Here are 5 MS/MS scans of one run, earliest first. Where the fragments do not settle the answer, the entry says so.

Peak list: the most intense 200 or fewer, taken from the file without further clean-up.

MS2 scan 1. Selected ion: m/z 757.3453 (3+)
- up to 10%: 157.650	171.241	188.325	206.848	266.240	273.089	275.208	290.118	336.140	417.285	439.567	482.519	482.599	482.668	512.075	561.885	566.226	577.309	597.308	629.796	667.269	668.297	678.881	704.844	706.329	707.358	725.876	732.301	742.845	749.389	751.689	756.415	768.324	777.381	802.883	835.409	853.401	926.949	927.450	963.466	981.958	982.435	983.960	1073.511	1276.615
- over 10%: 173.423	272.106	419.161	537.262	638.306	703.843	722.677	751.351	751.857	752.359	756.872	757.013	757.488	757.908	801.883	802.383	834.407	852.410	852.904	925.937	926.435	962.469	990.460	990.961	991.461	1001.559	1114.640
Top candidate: C[+58.0055]KEFTTPEGQQQGAEIC[+58.0055]RK as its M+1 isotope
Probability: 90%
Runners-up: n/a
Source protein: ATP-dependent 6-phosphofructokinase (pfkA, A0ABV1D8I4) | Precursor neutral mass: 2269.014 Da (M+1 peak)
Peak identities: 272.106 b2-18, 273.089 b2-17, 290.118 b2, 419.161 b3, 537.262 y9-17^2, 566.226 b4, 577.309 y4, 629.796 y11-17^2, 638.306 y11^2, 667.269 b5, 668.297 internal PEGQQQ, 742.845 y13-17^2, 751.351 y13^2, 751.857 y13^2 iso1, 752.359 y13^2 iso2, 757.013 parent^3, 768.324 b6, 777.381 y6, 801.883 y14^2, 802.383 y14^2 iso1, 802.883 y14^2 iso2, 834.407 y7, 835.409 y7 iso1, 852.410 y15^2, 925.937 y16^2, 926.435 y16^2 iso1, 962.469 y8, 963.466 y8 iso1, 981.958 y17-17^2, 990.460 y17^2, 990.961 y17^2 iso1, 991.461 y17^2 iso2, 1073.511 y9-17

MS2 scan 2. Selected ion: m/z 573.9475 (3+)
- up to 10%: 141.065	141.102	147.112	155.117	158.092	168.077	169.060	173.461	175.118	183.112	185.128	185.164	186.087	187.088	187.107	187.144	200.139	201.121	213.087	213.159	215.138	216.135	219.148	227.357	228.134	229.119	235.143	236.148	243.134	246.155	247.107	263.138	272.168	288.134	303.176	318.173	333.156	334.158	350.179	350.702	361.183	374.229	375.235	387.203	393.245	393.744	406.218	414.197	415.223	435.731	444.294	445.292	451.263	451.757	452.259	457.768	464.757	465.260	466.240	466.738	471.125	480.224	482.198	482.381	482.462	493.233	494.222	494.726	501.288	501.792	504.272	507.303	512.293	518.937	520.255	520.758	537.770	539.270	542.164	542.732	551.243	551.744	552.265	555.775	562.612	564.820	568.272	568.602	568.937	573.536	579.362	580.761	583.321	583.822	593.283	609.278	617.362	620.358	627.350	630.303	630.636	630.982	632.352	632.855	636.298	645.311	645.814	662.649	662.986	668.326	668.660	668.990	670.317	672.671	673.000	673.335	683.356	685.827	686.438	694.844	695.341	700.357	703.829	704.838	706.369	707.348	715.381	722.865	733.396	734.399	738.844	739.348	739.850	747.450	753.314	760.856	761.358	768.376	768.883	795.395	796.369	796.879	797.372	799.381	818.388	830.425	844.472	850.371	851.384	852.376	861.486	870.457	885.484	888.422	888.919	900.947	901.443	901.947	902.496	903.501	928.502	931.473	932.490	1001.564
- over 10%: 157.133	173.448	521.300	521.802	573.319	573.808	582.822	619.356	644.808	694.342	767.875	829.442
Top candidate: unidentified
Precursor neutral mass: 1718.821 Da

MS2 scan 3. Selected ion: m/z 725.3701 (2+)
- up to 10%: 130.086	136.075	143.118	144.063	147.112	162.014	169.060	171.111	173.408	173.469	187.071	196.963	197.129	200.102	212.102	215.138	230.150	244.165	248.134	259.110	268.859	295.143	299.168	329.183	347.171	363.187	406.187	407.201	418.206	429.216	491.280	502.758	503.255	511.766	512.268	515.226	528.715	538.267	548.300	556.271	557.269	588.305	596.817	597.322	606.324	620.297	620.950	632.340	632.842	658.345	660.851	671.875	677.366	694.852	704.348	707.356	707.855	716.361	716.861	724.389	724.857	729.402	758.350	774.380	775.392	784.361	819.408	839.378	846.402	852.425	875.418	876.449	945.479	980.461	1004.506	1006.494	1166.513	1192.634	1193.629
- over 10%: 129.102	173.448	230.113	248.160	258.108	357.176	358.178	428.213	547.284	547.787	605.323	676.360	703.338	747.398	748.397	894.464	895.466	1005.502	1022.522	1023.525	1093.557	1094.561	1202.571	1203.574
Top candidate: [Formyl]-TGAVAQFAAGGKDTK
Probability: 90%
Runners-up: n/a
Calculated mass: 1448.7260 Da | Source protein: Pyruvate:ferredoxin oxidoreductase (nifJ, A0A3E2VL12) | Precursor neutral mass: 1448.726 Da | Stretches of unproven order: none
Peak identities: 129.102 y1-18, 130.086 y1-17, 143.118 internal AV-28, 147.112 y1, 169.060 b2-18, 171.111 internal AV, 187.071 b2, 200.102 internal AQ, 230.113 a3, 230.150 y2-18, 248.160 y2, 258.108 b3, 259.110 b3 iso1, 299.168 internal VAQ, 329.183 a4, 347.171 internal AQF, 357.176 b4, 358.178 b4 iso1, 363.187 y3, 418.206 internal AQFA, 428.213 b5, 429.216 b5 iso1, 491.280 y4, 502.758 y10-18^2, 503.255 y10-17^2, 511.766 y10^2, 512.268 y10^2 iso1, 547.284 y11^2, 547.787 y11^2 iso1, 548.300 y5, 556.271 b6, 557.269 b6 iso1, 596.817 y12^2, 597.322 y12^2 iso1, 605.323 y6, 606.324 y6 iso1, 632.340 y13^2, 632.842 y13^2 iso1, 658.345 y7-18, 660.851 y14^2, 676.360 y7, 677.366 y7 iso1, 703.338 b7, 716.361 parent-18^2, 716.861 parent-17^2, 747.398 y8, 748.397 y8 iso1, 774.380 b8, 876.449 y9-18, 894.464 y9, 895.466 y9 iso1, 1004.506 y10-18, 1005.502 y10-17, 1022.522 y10, 1023.525 y10 iso1, 1093.557 y11, 1094.561 y11 iso1, 1192.634 y12, 1193.629 y12 iso1, 1202.571 b13, 1203.574 b13 iso1

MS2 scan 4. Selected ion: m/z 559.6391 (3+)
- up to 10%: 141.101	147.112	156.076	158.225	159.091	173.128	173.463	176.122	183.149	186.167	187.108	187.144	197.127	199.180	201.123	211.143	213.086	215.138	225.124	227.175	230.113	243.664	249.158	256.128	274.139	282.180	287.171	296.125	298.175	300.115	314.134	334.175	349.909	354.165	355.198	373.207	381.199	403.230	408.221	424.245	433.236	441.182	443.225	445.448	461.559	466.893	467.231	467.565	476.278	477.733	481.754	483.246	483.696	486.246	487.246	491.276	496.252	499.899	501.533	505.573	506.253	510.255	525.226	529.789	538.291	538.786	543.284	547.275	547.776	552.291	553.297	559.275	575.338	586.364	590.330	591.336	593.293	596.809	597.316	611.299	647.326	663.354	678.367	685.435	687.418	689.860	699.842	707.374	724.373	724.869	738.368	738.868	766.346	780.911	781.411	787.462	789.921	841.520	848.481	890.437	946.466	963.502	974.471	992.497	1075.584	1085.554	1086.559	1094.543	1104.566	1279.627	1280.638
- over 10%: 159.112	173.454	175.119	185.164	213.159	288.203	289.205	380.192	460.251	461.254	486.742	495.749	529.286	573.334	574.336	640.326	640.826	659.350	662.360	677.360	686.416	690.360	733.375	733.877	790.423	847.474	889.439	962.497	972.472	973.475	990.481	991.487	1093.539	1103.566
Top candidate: LEHPISPDTLIGDLR as its M+1 isotope
Probability: 99%
Runners-up: n/a
Calculated mass: 1674.8941 Da | Source protein: Sugar ABC transporter ATP-binding protein (WMQ36_02015, A0ABV1D022) | Precursor neutral mass: 1675.895 Da (M+1 peak) | Stretches of unproven order: L1-H3, P4-I5, P7-D8
Peak identities: 173.128 internal IS-28, 175.119 y1, 176.122 y1 iso1, 183.149 internal PI-28, 199.180 internal LI-28, 201.123 internal IS, 211.143 internal PI, 213.086 internal PD, 215.138 a2, 225.124 b2-18, 227.175 internal LI, 287.171 y5^2, 288.203 y2, 289.205 y2 iso1, 296.125 internal PDT-18, 298.175 internal PIS, 314.134 internal PDT, 380.192 b3, 381.199 b3 iso1, 403.230 y3, 443.225 y4-17, 460.251 y4, 461.254 y4 iso1, 486.742 b9-18^2, 487.246 b9-18^2 iso1, 491.276 y9-18^2, 495.749 b9^2, 496.252 b9^2 iso1, 510.255 internal PISPD, 543.284 b10-18^2, 552.291 b10^2, 573.334 y5, 574.336 y5 iso1, 575.338 y5 iso2, 590.330 b5, 591.336 b5 iso1, 611.299 internal PISPDT, 659.350 b6-18, 677.360 b6, 678.367 b6 iso1, 686.416 y6, 687.418 y6 iso1, 787.462 y7, 889.439 b8, 890.437 b8 iso1, 962.497 a9, 963.502 a9 iso1, 972.472 b9-18, 973.475 b9-18 iso1, 974.471 b9-18 iso2, 990.481 b9, 991.487 b9 iso1, 992.497 b9 iso2, 1085.554 b10-18, 1086.559 b10-18 iso1, 1103.566 b10, 1104.566 b10 iso1

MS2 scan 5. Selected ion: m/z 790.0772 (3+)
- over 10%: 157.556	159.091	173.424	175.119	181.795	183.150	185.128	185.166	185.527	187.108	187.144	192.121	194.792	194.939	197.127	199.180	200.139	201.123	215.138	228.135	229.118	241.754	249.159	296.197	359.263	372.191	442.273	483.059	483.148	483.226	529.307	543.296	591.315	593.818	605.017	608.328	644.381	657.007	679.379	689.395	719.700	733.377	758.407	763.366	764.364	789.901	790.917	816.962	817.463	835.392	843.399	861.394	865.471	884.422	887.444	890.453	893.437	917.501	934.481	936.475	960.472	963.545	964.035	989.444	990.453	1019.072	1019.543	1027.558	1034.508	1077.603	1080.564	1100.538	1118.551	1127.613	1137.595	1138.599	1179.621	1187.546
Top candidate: AGK[Carboxymethyl]YLPSGGAGTLGYEVPAAFGVK
Probability: 35%
Runners-up: n/a
Precursor neutral mass: 2367.210 Da
Peak identities: 591.315 b5, 689.395 y7, 917.501 y9, 960.472 b10, 1080.564 y10, 1100.538 b12-18, 1118.551 b12, 1137.595 y11, 1138.599 y11 iso1

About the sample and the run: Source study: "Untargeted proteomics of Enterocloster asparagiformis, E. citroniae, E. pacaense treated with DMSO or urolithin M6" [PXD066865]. Study of urolithin metabolism by gut Enterocloster species. Cultures of E. asparagiformis, E. citroniae and E. pacaense were treated with urolithin M6 or DMSO vehicle, and untargeted proteomics was used to find proteins induced by the urolithin, leading to a 10-hydroxy urolithin dehydroxylase operon (uxd). The sample: material: cell lysate; treatment: vehicle (DMSO); time: 4 h. The enzyme used for digestion was trypsin. The data come from Orbitrap Fusion.